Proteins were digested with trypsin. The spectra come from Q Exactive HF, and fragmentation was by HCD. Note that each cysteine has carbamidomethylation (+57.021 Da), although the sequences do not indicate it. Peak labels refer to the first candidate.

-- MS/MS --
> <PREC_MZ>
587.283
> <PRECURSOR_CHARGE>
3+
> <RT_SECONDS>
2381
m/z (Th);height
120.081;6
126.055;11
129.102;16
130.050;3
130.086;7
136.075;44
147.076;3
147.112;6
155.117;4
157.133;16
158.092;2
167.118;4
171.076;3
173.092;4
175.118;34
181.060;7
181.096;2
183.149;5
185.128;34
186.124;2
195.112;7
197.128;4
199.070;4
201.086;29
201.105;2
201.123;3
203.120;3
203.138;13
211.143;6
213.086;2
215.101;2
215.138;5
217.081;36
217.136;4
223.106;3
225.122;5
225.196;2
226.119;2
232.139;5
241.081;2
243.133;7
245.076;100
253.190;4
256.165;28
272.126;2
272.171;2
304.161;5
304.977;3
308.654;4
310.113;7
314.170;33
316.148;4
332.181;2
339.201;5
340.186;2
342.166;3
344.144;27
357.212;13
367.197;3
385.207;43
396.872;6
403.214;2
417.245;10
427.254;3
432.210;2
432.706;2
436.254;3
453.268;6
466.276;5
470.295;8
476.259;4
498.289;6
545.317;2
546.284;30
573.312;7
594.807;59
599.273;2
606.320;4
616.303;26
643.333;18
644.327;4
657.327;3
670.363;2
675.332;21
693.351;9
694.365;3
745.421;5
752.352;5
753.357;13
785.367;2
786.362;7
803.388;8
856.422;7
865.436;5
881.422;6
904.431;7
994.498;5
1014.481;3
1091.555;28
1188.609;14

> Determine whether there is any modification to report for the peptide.
No, none to report.

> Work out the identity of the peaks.
| m/z | ion |
|---|---|
| 245.076 | b(2)+ |
| 594.807 | y(10)++ |
| 217.081 | a(2)+ |
| 175.118 | y(1)+ |
| 546.284 | y(9)++ |
| 1091.555 | y(9)+ |
| 344.144 | b(3)+ |
| 616.303 | y(5)+ |
| 643.333 | y(11)++ |
| 1188.609 | y(10)+ |
| 753.357 | y(6)+ |
| 195.112 | int. PP |
| 573.312 | int. PPLQH |
| 211.143 | int. PL |
| 881.422 | y(7)+ |
| 339.201 | int. PLQ |
| 994.498 | y(8)+ |
| 183.149 | int. PL-CO |
| 167.118 | int. PP-CO |
| 476.259 | int. PLQH |
| 316.148 | a(3)+ |
| 308.654 | y(5)++ |
| 436.254 | int. PPLQ |
| 158.092 | y(1)-NH3+ |
| 226.119 | int. PQ |
| 599.273 | y(5)-NH3+ |
| 670.363 | int. PPPLQH |
| 432.210 | y(7)-H2O++ |

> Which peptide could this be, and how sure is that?
DEVMPPPLQHPQTDR 99%

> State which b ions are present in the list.
b2 and b3.

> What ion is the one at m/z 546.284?
m/z: 546.284 | Ion: y(9)++ | Description: the last 9 residues (PLQHPQTDR), charge 2+